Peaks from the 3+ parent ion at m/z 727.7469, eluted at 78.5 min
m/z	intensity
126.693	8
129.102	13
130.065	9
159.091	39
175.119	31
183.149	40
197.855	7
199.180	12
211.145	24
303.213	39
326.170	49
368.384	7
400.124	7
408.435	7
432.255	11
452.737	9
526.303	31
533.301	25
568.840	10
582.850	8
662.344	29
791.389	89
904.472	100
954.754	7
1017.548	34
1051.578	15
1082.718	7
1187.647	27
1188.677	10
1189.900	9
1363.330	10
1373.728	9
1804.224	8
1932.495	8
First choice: (+26.02)-LADLKQLWGLLIEETEKR (85%)
Calculated monoisotopic mass: 2180.2205 Da; Precursor mass error: -0.7 ppm; Backbone bonds with an ion: 13 of 17; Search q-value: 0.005; Protein: Spectrin beta chain, non-erythrocytic 1 (SPTBN1, Q01082); Residues whose order the peaks leave open: L1-A2, L4-L7
Ions assigned:
- immonium W, 159.091
- y1, 175.119
- a2, 183.149
- b2, 211.145
- y2, 303.213
- b3, 326.170
- y3, 432.255
- y7++, 452.737
- b9++, 526.303
- y4, 533.301
- b10++, 582.850
- y5, 662.344
- y6, 791.389
- y7, 904.472
- y8, 1017.548
- b9, 1051.578
- y10, 1187.647
- y11, 1373.728

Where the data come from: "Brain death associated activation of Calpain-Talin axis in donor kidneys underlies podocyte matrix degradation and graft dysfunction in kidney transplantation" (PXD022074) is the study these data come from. The sample was taken from Homo sapiens. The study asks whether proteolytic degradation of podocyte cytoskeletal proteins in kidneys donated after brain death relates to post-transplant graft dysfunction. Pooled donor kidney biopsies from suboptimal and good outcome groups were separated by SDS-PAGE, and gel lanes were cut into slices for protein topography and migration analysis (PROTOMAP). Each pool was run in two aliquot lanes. Digestion: trypsin. Spectra from Q Exactive HF.